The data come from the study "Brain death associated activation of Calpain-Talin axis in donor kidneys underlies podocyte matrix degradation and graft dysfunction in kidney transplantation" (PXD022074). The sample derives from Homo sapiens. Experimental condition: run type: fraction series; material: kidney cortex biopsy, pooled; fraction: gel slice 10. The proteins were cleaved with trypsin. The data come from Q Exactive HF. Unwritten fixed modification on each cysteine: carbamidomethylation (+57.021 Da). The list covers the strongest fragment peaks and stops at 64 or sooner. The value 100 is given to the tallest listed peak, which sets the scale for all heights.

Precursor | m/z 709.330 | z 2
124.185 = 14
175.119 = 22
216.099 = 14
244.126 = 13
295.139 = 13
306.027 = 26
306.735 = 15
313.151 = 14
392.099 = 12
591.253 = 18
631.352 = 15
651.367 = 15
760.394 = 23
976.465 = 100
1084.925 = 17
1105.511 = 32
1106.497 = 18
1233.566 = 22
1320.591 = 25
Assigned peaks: y(9) 976.465 | y(10) 1105.511 | y(12) 1320.591 | y(7) 760.394 | y(1) 175.119 | y(11) 1233.566 | y(6) 631.352 | b(3) 313.151 | int SQ 216.099 | b(3)-H2O 295.139
Sequence: PSQESEENTAAVR
Probability: 0.99
Competing matches: none close
Modified residues: none | Calculated mass: 1416.6481 Da | Explained intensity: 66% | Bonds covered: 7 of 12 | Source protein: Na(+)/dicarboxylate cotransporter 3 (SLC13A3, Q8WWT9) | Protein's organism: Homo sapiens | Neutral mass: 1416.645 Da | Stretches of unproven order: S5-E6, N8-V12